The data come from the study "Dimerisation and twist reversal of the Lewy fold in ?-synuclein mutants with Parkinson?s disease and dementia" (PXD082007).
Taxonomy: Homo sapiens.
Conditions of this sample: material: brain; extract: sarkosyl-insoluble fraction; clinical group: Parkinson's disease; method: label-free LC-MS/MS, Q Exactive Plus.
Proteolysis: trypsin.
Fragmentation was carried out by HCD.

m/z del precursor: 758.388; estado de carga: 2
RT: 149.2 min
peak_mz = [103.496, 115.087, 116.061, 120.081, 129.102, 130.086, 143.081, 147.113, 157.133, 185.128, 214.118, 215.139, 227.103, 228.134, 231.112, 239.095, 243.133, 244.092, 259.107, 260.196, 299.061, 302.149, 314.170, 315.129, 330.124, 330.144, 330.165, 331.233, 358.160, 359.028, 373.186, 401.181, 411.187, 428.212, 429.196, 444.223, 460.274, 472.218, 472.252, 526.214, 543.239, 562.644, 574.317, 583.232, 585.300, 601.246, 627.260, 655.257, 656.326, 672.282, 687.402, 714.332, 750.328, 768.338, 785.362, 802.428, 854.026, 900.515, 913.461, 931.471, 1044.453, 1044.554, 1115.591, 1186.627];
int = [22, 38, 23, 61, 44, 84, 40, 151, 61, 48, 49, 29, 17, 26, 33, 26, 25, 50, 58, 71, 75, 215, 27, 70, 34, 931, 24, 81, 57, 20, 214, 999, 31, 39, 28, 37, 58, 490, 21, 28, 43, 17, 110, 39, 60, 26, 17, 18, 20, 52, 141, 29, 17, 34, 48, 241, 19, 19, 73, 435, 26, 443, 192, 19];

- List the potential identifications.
  (-17.03)-QFAAALEDLNEAIK (confidence 99%)

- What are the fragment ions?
  115.087 int. AA-CO | 120.081 imm. F | 129.102 y1-H2O | 130.086 y1-NH3 | 143.081 int. AA | 147.113 y1 | 157.133 int. AL-CO | 185.128 int. AL | 214.118 int. AAA | 215.139 int. LE-CO | 228.134 int. LN | 231.112 a2 | 243.133 int. LE | 244.092 int. NE | 259.107 b2 | 260.196 y2 | 302.149 a3 | 314.170 int. ALE | 315.129 int. NEA | 330.144 b3 | 331.233 y3 | 358.160 int. LED | 373.186 a4 | 401.181 b4 | 428.212 int. LNEA | 429.196 int. ALED | 444.223 a5 | 460.274 y4 | 472.218 b5 | 574.317 y5 | 585.300 b6 | 687.402 y6 | 802.428 y7 | 913.461 y8-H2O | 931.471 y8 | 1044.554 y9 | 1115.591 y10 | 1186.627 y11

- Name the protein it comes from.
  Protein TANC2 (TANC2, Q9HCD6), residues 1340 to 1353.